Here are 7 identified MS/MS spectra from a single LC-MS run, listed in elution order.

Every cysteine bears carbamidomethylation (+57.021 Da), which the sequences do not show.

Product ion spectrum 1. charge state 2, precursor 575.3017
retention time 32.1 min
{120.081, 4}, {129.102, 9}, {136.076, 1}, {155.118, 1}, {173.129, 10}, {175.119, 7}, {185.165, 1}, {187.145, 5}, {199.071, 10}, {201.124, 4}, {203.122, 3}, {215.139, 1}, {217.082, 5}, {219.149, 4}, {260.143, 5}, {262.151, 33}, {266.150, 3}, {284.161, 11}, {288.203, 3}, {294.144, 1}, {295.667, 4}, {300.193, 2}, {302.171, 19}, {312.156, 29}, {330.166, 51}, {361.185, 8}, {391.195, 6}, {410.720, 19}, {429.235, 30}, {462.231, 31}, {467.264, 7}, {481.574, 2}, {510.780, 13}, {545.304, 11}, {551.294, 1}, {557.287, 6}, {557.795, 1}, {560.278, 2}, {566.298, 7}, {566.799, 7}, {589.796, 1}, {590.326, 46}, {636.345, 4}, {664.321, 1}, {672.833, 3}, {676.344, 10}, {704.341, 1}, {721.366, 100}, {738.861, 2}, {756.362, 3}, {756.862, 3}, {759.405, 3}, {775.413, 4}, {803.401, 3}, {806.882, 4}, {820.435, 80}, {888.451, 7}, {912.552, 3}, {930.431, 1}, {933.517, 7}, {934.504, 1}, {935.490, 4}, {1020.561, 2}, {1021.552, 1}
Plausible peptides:
1) (+42.01)-SSIVMKAESR (0.99)
Source protein: Lysophosphatidylcholine acyltransferase 1 (LPCAT1, Q8NF37)
Organism: Homo sapiens
Labelled peaks: 173.13 [int(SI-CO)], 175.12 [y(1)], 199.07 [b(2)-H2O], 201.12 [int(SI)], 217.08 [b(2)], 260.14 [int(MK)], 262.15 [y(2)], 295.67 [y(5)++], 300.19 [int(SIV)], 302.17 [a(3)], 312.16 [b(3)-H2O], 330.17 [b(3)], 361.19 [y(6)++], 391.20 [y(3)], 410.72 [y(7)++], 429.24 [b(4)], 462.23 [y(4)], 467.26 [y(8)++], 510.78 [y(9)++], 560.28 [b(5)], 566.30 [prec-H2O++], 566.80 [prec-H2O++ isotope], 590.33 [y(5)], 704.34 [y(6)-NH3], 721.37 [y(6)], 759.41 [b(7)], 803.40 [y(7)-NH3], 820.44 [y(7)], 888.45 [b(8)], 933.52 [y(8)], 1020.56 [y(9)]

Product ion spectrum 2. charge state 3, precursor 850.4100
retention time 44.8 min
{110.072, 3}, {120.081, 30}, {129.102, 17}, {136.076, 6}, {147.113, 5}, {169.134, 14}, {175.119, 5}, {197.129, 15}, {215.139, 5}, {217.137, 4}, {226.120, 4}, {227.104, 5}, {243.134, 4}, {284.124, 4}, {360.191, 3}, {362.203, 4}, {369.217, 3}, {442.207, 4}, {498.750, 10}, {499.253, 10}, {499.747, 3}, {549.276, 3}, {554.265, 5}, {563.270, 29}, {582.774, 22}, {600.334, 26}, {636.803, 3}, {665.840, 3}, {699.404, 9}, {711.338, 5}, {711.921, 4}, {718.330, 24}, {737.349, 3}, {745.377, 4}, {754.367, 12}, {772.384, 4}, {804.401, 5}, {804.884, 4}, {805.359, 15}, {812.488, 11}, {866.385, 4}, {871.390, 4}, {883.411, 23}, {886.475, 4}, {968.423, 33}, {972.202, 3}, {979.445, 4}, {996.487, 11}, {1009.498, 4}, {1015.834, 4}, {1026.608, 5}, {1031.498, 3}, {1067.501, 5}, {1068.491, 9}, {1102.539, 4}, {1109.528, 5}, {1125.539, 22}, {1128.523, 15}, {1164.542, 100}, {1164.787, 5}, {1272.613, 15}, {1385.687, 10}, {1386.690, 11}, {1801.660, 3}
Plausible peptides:
1) QFHNQVEIEFLPVYSPSEEEK (0.99)
Source protein: Lysophosphatidylcholine acyltransferase 1 (LPCAT1, Q8NF37)
Organism: Homo sapiens
Labelled peaks: 110.07 [Imm-H], 120.08 [Imm-F], 129.10 [y(1)-H2O], 136.08 [Imm-Y], 147.11 [y(1)], 169.13 [int(PV-CO)], 197.13 [int(PV)], 215.14 [int(EI-CO)], 243.13 [int(EI)], 360.19 [int(PVY)], 442.21 [b(7)++], 498.75 [b(8)++], 499.25 [b(8)++ isotope], 554.27 [b(9)-H2O++], 563.27 [b(9)++], 582.77 [y(10)++], 636.80 [b(10)++], 718.33 [y(6)], 737.35 [b(6)-NH3], 754.37 [b(6)], 805.36 [y(7)], 866.39 [b(7)-NH3], 883.41 [b(7)], 968.42 [y(8)], 996.49 [b(8)], 1067.50 [y(9)], 1125.54 [b(9)], 1128.52 [b(19)-H2O++], 1164.54 [y(10)], 1272.61 [b(10)], 1385.69 [b(11)], 1386.69 [b(11) isotope]

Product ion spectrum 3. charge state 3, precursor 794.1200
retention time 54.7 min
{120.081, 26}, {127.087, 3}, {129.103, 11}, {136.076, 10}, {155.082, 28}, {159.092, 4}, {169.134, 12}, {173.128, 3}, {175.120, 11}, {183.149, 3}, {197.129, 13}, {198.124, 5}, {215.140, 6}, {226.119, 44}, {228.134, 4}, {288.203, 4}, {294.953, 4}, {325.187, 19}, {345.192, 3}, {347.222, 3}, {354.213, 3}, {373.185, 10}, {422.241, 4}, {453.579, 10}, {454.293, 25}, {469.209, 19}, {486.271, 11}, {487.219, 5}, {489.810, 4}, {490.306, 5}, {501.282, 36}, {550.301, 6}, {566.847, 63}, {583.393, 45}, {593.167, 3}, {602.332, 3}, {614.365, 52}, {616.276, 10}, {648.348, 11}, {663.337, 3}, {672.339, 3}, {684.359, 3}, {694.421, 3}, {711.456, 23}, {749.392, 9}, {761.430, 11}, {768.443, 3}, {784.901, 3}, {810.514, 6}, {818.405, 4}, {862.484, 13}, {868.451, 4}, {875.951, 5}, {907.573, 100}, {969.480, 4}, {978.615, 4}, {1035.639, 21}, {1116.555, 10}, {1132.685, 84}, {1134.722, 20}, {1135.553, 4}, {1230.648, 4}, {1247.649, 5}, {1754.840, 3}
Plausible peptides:
1) CLITFKPGAFIPGAPVQPVVLR (0.90)
Source protein: Lysophosphatidylcholine acyltransferase 1 (LPCAT1, Q8NF37)
Organism: Homo sapiens
Labelled peaks: 120.08 [Imm-F], 127.09 [int(PG-CO)], 155.08 [int(PG)], 169.13 [int(PV-CO)], 175.12 [y(1)], 197.13 [int(PV)], 198.12 [int(QP-CO)], 215.14 [int(IT)], 226.12 [int(QP)], 228.13 [int(VQ)], 288.20 [y(2)], 325.19 [int(PVQ)], 354.21 [int(KPGA)], 422.24 [int(PVQP)], 454.29 [y(8)++], 486.27 [int(PGAFI)], 489.81 [y(9)++], 490.31 [int(ITFK)], 550.30 [int(PGAPVQ)], 566.85 [y(11)++], 583.39 [y(5)], 694.42 [y(6)-NH3], 711.46 [y(6)], 810.51 [y(7)], 907.57 [y(8)], 978.62 [y(9)], 1035.64 [y(10)], 1132.69 [y(11)]

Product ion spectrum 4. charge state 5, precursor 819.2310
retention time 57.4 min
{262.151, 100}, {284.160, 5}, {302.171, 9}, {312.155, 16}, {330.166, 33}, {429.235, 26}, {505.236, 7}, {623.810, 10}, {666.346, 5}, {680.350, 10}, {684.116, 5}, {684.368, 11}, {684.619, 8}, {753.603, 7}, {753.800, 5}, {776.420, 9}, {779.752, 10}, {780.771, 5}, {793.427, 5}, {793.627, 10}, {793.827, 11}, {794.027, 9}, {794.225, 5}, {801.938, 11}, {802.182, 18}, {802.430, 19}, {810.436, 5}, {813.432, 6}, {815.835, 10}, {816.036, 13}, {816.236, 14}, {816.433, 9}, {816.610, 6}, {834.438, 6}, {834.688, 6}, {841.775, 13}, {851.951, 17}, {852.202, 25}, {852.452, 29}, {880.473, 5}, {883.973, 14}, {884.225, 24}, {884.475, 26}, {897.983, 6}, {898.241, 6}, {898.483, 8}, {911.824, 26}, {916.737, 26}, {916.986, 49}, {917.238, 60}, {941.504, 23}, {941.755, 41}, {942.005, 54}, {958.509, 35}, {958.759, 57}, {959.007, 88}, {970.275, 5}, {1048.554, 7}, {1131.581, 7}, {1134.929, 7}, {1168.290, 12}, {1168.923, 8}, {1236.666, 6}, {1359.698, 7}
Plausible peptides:
1) (+42.01)-SSIVMKAESRDIPIWGTLIQYIRPVFVSRSDQDSR (0.90)
Source protein: Lysophosphatidylcholine acyltransferase 1 (LPCAT1, Q8NF37)
Organism: Homo sapiens
Labelled peaks: 262.15 [y(2)], 302.17 [a(3)], 312.16 [b(3)-H2O], 330.17 [b(3)], 429.24 [b(4)], 505.24 [y(4)], 623.81 [b(11)++], 680.35 [b(12)++], 776.42 [b(14)-H2O++], 779.75 [y(20)+++], 793.43 [y(34)^5], 793.63 [y(34)^5 isotope], 793.83 [y(34)^5 2nd isotope], 794.03 [y(34)^5 3rd isotope], 815.84 [prec-NH3^5], 816.04 [prec-NH3^5 isotope], 816.24 [prec-NH3^5 2nd isotope], 816.43 [prec-NH3^5 3rd isotope], 841.78 [y(21)+++], 911.82 [y(23)+++], 1131.58 [b(10)], 1359.70 [b(12)]

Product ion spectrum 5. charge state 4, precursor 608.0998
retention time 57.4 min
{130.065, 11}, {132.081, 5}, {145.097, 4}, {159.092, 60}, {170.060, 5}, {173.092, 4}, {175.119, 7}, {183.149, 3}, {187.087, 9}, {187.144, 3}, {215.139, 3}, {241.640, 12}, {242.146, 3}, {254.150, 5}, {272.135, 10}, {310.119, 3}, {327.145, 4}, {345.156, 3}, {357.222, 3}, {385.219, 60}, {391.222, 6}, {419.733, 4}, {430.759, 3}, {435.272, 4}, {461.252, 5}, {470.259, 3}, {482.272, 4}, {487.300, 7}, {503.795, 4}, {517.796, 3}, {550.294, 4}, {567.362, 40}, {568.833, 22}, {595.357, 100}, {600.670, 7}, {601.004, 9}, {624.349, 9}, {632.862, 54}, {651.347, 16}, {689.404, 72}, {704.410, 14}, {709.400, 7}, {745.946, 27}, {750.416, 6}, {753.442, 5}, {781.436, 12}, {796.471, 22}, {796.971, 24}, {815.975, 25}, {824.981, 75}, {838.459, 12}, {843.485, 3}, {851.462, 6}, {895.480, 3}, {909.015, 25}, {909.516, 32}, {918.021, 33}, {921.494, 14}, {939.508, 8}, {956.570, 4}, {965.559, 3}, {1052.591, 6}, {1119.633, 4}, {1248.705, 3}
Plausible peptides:
1) RDIPIWGTLIQYIRPVFVSR (0.99)
Source protein: Lysophosphatidylcholine acyltransferase 1 (LPCAT1, Q8NF37)
Organism: Homo sapiens
Labelled peaks: 159.09 [Imm-W], 175.12 [y(1)], 187.14 [int(TL-CO)], 215.14 [int(TL)], 241.64 [b(4)++], 272.14 [b(2)], 327.15 [int(WGT-H2O)], 345.16 [int(WGT)], 357.22 [a(3)], 385.22 [b(3)], 391.22 [b(6)++], 419.73 [b(7)++], 430.76 [y(7)++], 461.25 [b(8)-H2O++], 470.26 [b(8)++], 482.27 [b(4)], 487.30 [y(8)++], 517.80 [b(9)-H2O++], 567.36 [a(5)], 568.83 [y(9)++], 595.36 [b(5)], 624.35 [y(10)-NH3++], 632.86 [y(10)++], 689.40 [y(11)++], 704.41 [y(6)], 745.95 [y(12)++], 753.44 [a(6)], 781.44 [b(6)], 796.47 [y(13)++], 796.97 [y(13)++ isotope], 815.98 [y(14)-H2O++], 824.98 [y(14)++], 838.46 [b(7)], 843.49 [y(7)-NH3], 909.02 [y(15)-H2O++], 909.52 [y(15)-NH3++], 918.02 [y(15)++], 921.49 [b(8)-H2O], 939.51 [b(8)], 956.57 [y(8)-NH3], 965.56 [y(16)-H2O++], 1052.59 [b(9)], 1119.63 [y(9)-NH3]

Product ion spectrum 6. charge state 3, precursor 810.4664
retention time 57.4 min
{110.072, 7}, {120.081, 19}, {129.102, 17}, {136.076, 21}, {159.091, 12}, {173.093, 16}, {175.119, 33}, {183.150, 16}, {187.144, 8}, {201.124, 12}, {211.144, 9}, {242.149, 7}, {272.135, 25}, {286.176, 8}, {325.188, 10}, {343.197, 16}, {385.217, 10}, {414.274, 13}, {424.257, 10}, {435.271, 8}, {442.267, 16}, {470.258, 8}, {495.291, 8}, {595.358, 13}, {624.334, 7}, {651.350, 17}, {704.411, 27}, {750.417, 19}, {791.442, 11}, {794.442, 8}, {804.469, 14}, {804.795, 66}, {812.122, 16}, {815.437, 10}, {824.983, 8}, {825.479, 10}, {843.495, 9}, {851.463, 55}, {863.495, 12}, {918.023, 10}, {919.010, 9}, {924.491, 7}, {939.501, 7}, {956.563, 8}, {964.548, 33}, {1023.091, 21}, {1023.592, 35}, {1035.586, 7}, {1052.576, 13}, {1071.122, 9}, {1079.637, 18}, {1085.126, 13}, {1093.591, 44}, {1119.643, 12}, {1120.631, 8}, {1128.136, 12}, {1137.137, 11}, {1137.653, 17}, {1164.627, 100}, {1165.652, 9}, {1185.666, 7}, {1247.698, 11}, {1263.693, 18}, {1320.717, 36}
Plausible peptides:
1) RDIPIWGTLIQYIRPVFVSR (0.99)
Source protein: Lysophosphatidylcholine acyltransferase 1 (LPCAT1, Q8NF37)
Organism: Homo sapiens
Labelled peaks: 120.08 [Imm-F], 136.08 [Imm-Y], 159.09 [Imm-W], 175.12 [y(1)], 272.14 [b(2)], 385.22 [b(3)], 470.26 [b(8)++], 595.36 [b(5)], 704.41 [y(6)], 804.47 [prec-H2O+++], 804.80 [prec-NH3+++], 824.98 [y(14)++], 825.48 [y(14)++ isotope], 843.50 [y(7)-NH3], 863.50 [b(14)++], 918.02 [y(15)++], 939.50 [b(8)], 956.56 [y(8)-NH3], 1023.09 [y(17)++], 1023.59 [y(17)++ isotope], 1052.58 [b(9)], 1071.12 [y(18)-NH3++], 1079.64 [y(18)++], 1119.64 [y(9)-NH3], 1128.14 [b(19)++], 1137.14 [y(19)++], 1165.65 [b(10)], 1247.70 [y(10)-NH3]

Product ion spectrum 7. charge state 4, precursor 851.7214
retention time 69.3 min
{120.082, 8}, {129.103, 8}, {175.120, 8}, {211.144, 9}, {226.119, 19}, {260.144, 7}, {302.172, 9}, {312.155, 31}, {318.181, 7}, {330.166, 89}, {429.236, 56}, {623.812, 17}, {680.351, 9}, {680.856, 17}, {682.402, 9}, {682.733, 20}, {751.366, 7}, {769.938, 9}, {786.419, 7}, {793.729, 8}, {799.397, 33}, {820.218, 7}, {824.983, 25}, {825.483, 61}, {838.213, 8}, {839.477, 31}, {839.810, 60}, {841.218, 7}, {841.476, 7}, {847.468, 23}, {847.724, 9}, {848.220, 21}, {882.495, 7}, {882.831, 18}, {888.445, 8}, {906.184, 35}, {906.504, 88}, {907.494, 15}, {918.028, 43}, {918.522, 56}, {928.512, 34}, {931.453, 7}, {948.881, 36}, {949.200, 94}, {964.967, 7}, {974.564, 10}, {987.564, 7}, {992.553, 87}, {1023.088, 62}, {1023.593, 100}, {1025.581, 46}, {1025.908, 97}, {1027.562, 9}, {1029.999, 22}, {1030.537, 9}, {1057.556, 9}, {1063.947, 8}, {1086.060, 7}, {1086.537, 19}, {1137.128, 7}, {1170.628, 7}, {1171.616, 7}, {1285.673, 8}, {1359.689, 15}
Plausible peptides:
1) (+42.01)-SSIVMKAESRDIPIWGTLIQYIRPVFVSR (0.90)
Source protein: Lysophosphatidylcholine acyltransferase 1 (LPCAT1, Q8NF37)
Organism: Homo sapiens
Labelled peaks: 120.08 [Imm-F], 175.12 [y(1)], 211.14 [int(IP)], 260.14 [int(MK)], 302.17 [a(3)], 312.16 [b(3)-H2O], 330.17 [b(3)], 429.24 [b(4)], 623.81 [b(11)++], 680.35 [b(12)++], 682.40 [y(17)+++], 682.73 [y(17)+++ isotope], 824.98 [y(14)++], 839.48 [y(21)+++], 839.81 [y(21)+++ isotope], 847.47 [prec-NH3++++], 847.72 [prec-NH3++++ isotope], 882.50 [y(22)+++], 882.83 [y(22)+++ isotope], 888.45 [b(8)], 906.18 [y(23)+++], 918.03 [y(15)++], 918.52 [y(15)++ isotope], 948.88 [y(24)+++], 974.56 [y(16)++], 992.55 [y(25)+++], 1023.09 [y(17)++], 1023.59 [y(17)++ isotope], 1025.58 [y(26)+++], 1025.91 [y(26)+++ isotope], 1137.13 [y(19)++], 1359.69 [b(12)]

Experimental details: Sample species: Homo sapiens. Fragmentation was done with HCD.